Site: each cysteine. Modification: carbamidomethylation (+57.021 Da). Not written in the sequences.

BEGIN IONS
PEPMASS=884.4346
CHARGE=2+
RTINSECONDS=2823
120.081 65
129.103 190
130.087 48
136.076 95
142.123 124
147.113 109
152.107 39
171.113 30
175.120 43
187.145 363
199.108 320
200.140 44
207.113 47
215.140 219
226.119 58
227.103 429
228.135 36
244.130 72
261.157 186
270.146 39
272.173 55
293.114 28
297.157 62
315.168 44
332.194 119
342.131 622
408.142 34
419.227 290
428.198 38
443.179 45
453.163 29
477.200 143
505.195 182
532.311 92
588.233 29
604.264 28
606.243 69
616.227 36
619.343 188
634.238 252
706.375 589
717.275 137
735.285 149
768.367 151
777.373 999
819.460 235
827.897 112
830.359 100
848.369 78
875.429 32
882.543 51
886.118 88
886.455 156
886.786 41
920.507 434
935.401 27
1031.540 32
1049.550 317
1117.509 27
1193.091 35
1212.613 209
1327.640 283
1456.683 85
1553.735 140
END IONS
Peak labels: 147.113 y1 | 261.157 y2 | 332.194 y3 | 419.227 y4 | 532.311 y5 | 619.343 y6 | 706.375 y7 | 819.460 y8 | 920.507 y9 | 1049.550 y10 | 1212.613 y11 | 1327.640 y12 | 1456.683 y13 | 1553.735 y14 | 777.373 y14²⁺ | 827.897 y15²⁺ | 215.140 b2 | 848.369 b7 | 129.103 y1-H2O | 130.087 y1-NH3 | 244.130 y2-NH3 | 315.168 y3-NH3 | 1031.540 y10-H2O | 768.367 y14-H2O²⁺ | 830.359 b7-H2O | 187.145 a2 | 875.429 prec-H2O²⁺ | 171.113 int. TP-CO | 199.108 int. TP | 227.103 int. PE | 293.114 int. YE | 342.131 int. PED | 408.142 int. EDY | 443.179 int. TPED | 505.195 int. PEDY | 634.238 int. PEDYE | 735.285 int. PEDYET | 136.076 immonium Y
Best hit: ITPEDYETISSLSANK
Confidence: 99%
Modified residues: none; Precursor mass error: -1.6 ppm; Bond coverage: 15 of 15; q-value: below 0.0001; Observed mass: 1766.855 Da; Residues the ladder does not order: none

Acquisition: Experimental condition: organism: mouse cecal microbiota; treatment: 100% U-13C glucose labelling; medium: deoxygenated M9 medium with 0.3 g/L sodium thioglycolate; setting: anaerobic incubation. Cleaved with trypsin. Setup: Orbitrap Fusion Lumos, HCD.